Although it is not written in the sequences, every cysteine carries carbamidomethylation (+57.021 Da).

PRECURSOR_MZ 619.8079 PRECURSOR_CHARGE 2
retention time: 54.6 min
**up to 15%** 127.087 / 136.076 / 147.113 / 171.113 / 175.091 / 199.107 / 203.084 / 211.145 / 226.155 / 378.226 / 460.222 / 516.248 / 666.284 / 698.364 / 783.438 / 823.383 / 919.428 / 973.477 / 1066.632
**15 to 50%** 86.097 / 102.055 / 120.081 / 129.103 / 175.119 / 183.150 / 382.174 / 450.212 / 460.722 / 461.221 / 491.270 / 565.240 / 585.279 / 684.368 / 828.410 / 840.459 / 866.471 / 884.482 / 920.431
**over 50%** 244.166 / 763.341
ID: AMEGFVESGLAK (confidence 60%)
Fragment ions: 86.097 imm. L/I | 102.055 imm. E | 120.081 imm. F | 129.103 y1-H2O+ | 147.113 y1+ | 175.091 a2+ | 203.084 b2+

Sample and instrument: The sample derives from Ectocarpus siliculosus. Sample details: strain: Ec32; material: histones from isolated nuclei; extract: acid-extracted histones, SDS-PAGE gel band, protease digest. Peptides were produced with trypsin as the protease. The instrument was Q Exactive HF-X, and the fragmentation method was HCD.